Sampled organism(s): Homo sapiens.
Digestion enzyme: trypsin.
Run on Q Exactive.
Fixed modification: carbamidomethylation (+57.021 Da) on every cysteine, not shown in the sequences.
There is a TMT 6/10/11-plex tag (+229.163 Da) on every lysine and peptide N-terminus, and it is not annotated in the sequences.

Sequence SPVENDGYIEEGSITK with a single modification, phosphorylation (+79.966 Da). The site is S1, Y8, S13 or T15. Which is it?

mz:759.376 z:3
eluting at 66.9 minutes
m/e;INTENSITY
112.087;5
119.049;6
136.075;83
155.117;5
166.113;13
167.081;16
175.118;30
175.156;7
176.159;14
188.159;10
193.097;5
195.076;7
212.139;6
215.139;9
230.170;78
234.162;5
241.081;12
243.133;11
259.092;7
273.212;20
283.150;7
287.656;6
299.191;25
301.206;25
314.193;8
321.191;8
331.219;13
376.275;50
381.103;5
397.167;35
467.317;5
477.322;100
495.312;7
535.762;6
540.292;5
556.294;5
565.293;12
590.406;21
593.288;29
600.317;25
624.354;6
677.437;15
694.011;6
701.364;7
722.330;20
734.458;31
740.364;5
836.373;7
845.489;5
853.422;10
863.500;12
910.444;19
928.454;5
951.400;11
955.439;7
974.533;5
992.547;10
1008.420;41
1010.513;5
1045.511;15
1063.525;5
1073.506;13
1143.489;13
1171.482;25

The modification is assigned to S1: S[+79.9663]PVENDGYIEEGSITK. Looking at b1 at 397.167, b3 at 593.288 and b7 at 1008.420, the match is with S1, not with Y8. Judged by b1 at 397.167, y5 at 734.458 and b7 at 1008.420, the fit is to S1 and not to S13. Agreement with b1 at 397.167, y2 at 477.322 and b7 at 1008.420 is found for S1 but not for T15.

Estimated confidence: secure, 99%
Fragment assignments: 376.275: y1 | 477.322: y2 | 590.406: y3 | 677.437: y4 | 734.458: y5 | 863.500: y6 | 992.547: y7 | 397.167: b1 | 593.288: b3 | 722.330: b4 | 836.373: b5 | 951.400: b6 | 1008.420: b7 | 1171.482: b8 | 845.489: y6-H2O | 974.533: y7-H2O | 495.312: b3-H3PO4 | 624.354: b4-H3PO4 | 853.422: b6-H3PO4 | 910.444: b7-H3PO4 | 1073.506: b8-H3PO4 | 565.293: a3 | 1143.489: a8 | 215.139: internal IT | 241.081: internal EE-H2O | 243.133: internal IE | 259.092: internal EE | 136.075: Imm-Y | 230.170: tag ion